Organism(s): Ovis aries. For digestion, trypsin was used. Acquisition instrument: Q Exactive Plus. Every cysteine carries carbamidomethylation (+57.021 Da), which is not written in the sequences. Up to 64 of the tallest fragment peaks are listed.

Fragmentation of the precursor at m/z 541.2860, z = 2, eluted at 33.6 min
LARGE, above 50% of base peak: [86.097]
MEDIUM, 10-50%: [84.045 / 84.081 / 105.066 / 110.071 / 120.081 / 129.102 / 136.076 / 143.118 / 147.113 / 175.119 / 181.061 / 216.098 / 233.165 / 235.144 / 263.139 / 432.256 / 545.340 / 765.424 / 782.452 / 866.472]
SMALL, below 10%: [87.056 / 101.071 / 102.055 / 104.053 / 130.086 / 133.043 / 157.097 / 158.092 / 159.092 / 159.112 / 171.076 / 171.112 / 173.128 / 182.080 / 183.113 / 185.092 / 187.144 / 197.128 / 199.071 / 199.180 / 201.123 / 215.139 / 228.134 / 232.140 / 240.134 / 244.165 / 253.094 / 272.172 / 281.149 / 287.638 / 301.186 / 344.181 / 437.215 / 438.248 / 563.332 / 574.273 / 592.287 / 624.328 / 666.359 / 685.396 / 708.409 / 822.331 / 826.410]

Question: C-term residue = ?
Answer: It is arginine (R).

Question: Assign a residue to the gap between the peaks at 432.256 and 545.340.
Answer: Gap: 113.084 | Match: leucine or isoleucine (L/I) | Residue mass: 113.084

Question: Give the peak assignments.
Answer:
y1 +R	175.119
y2 +G	232.140
y4 +SL	432.256
y5 +I	545.340
y6 +Y	708.409
y7 +G	765.424
y8 +T	866.472
b2 +SQ	216.098
y1-NH3	158.092
b2-NH3	199.071
imm(Q-NH3)	84.045
imm(L/I)	86.097
imm(Q)	101.071
imm(Y)	136.076

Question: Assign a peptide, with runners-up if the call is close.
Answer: SQTGYISLGR
Match confidence: 0.99